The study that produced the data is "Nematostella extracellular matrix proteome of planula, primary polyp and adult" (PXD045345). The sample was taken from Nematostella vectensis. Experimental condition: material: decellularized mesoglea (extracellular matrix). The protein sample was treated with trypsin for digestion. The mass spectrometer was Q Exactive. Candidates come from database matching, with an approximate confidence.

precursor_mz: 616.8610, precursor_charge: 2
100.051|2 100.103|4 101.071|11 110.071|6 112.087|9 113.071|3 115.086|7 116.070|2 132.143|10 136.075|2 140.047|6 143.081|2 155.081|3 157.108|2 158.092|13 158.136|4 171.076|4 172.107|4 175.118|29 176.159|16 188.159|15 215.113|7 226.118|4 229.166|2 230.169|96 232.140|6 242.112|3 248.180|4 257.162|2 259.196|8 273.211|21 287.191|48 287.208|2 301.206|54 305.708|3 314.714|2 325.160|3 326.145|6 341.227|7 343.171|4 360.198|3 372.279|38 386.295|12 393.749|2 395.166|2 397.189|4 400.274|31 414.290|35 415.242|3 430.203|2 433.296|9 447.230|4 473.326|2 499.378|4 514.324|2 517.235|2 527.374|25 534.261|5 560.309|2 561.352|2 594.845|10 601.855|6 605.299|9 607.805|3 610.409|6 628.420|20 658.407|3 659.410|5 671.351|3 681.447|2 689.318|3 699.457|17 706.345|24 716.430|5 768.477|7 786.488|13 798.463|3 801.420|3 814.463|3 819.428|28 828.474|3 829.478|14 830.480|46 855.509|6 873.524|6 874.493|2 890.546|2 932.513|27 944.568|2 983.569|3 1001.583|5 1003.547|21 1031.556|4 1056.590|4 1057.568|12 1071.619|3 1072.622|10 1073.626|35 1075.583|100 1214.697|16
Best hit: (tmt)-AIITASSQGR - very strong
PTMs: a TMT 6/10/11-plex tag on the N-terminus
Molecular formula: C49[13C]4H94N15[15N]O17
Monoisotopic mass: 1231.7087 Da
Bonds covered: 9 of 9
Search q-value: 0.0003
From protein: Vang-like protein (NEMVEDRAFT_v1g113928, A7SD40)
Location: 262-271
Interpreted peaks: whole tag 230.169, b_1 301.206, b_2 414.290, y_1 175.118, y_8 819.428, y_9 932.513, b_3 527.374, y_7 706.345, a_1 273.211, b_4 628.420, b_5 699.457, y_1-NH3 158.092, b_6 786.488, a_2 386.295, Imm-Q 101.071, Imm-R-NH3 112.087, y_6 605.299, y_2-NH3 215.113, b_6-H2O 768.477, b_7-H2O 855.509, y_2 232.140, b_7 873.524, b_4-H2O 610.409, y_5 534.261, b_8 1001.583, a_3 499.378, y_4 447.230, y_3-NH3 343.171, y_3 360.198, y_8-H2O 801.420, b_8-H2O 983.569, y_7-NH3 689.318, b_5-H2O 681.447, y_1-H2O 157.108, y_5-NH3 517.235, y_4-NH3 430.203